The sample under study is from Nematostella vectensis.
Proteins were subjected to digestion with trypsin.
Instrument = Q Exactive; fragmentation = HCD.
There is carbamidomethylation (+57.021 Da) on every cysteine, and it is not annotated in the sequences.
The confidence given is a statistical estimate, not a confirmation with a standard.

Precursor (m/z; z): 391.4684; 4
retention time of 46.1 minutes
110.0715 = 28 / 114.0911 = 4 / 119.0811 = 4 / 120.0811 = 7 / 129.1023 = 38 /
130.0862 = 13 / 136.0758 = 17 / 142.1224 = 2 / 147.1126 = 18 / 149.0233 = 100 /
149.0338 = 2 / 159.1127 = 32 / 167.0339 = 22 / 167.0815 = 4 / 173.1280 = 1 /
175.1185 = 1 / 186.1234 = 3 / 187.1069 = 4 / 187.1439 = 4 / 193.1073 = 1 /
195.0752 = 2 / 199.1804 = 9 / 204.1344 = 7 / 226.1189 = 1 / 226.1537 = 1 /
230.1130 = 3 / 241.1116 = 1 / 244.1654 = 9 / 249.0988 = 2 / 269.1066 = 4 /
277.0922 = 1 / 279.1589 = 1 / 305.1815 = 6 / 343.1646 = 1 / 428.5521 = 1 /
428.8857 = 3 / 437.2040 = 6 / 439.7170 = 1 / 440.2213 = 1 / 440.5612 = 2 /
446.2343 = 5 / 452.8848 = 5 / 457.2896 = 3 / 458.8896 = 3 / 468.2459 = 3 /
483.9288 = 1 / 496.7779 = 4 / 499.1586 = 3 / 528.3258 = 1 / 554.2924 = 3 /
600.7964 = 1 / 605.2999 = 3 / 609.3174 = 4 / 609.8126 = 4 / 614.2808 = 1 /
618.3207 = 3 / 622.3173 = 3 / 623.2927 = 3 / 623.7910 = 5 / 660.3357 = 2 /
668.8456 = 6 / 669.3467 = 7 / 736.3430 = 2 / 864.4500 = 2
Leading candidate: LITQDKNKYNTPK
Confidence: high, 99%
PTMs: none | Molecular formula: C69H115N19O22 | Theoretical neutral mass: 1561.8464 Da | Mass error: -1.2 ppm | Share of listed intensity explained: 34% | Bonds covered: 9 of 12 | Measured neutral mass: 1561.844 Da | Residues the ladder does not order: N7-K8, Y9-T11
Fragment matches: 129.1023 y1-H2O | 130.0862 y1-NH3 | 136.0758 immonium Y | 147.1126 y1 | 199.1804 a2 | 226.1537 y2-H2O | 244.1654 y2 | 446.2343 y11³⁺ | 483.9288 y12³⁺ | 496.7779 y8²⁺ | 554.2924 y9²⁺ | 605.2999 y5-NH3 | 609.3174 y10-H2O²⁺ | 609.8126 y10-NH3²⁺ | 618.3207 y10²⁺ | 622.3173 y5 | 660.3357 y11-NH3²⁺ | 668.8456 y11²⁺ | 669.3467 y11²⁺ 13C | 864.4500 y7